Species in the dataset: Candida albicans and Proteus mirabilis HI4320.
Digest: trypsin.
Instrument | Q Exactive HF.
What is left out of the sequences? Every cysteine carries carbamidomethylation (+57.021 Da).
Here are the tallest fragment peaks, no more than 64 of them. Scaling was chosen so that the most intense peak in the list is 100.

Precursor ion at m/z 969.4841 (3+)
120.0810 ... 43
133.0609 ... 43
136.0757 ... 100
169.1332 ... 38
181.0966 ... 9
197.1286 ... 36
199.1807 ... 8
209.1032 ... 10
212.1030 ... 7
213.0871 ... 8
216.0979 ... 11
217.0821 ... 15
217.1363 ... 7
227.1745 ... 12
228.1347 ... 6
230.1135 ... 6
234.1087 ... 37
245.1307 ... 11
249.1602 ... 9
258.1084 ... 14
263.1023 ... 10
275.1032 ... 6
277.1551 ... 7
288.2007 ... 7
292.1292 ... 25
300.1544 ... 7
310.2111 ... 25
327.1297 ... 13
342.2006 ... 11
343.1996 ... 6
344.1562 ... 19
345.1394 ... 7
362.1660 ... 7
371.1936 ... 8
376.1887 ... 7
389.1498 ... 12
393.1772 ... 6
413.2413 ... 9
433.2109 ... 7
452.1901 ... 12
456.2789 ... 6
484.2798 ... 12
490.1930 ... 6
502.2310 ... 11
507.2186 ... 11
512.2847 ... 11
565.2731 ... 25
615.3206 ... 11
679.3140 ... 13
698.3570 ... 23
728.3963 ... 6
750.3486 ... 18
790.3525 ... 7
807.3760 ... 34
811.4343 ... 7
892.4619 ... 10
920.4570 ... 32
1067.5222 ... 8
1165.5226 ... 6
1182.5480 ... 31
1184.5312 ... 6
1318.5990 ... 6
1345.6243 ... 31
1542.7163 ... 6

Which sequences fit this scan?
1) HAENINAGLFDYPVLMAADILLYQTN (0.99)

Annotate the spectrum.
immonium Y at 136.08, y1 at 133.06, immonium F at 120.08, internal PV-CO at 169.13, y2 at 234.11, internal PV at 197.13, b8 at 807.38, b9 at 920.46, b11 at 1182.55, b12 at 1345.62, internal PVL at 310.21, b5 at 565.27, internal YQ at 292.13, y3-H2O at 344.16, b7 at 750.35, y2-NH3 at 217.08, internal AAD at 258.11, b6 at 679.31, internal IL at 227.17, internal MAAD at 389.15, b4 at 452.19, y2-H2O at 216.10, y4-H2O at 507.22, internal LM at 245.13, internal DIL at 342.20, a9 at 892.46, internal FD at 263.10, b2 at 209.10, internal LY-CO at 249.16, internal ADIL at 413.24, b10 at 1067.52, internal AADI at 371.19, internal IL-CO at 199.18, internal QT-H2O at 212.10, b8-NH3 at 790.35, internal ADI at 300.15, y3 at 362.17, internal LFD at 376.19, internal LY at 277.16, y3-NH3 at 345.14, internal GLFD at 433.21, internal LM-CO at 217.14, internal NI at 228.13, b11-NH3 at 1165.52, internal QT at 230.11, internal YQT at 393.18

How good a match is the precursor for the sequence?
We calculate m/z 969.4846, so the error is -0.5 ppm.

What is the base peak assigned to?
Peak at m/z 136.0757, assigned immonium Y: the immonium ion of tyrosine.

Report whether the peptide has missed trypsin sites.
Zero.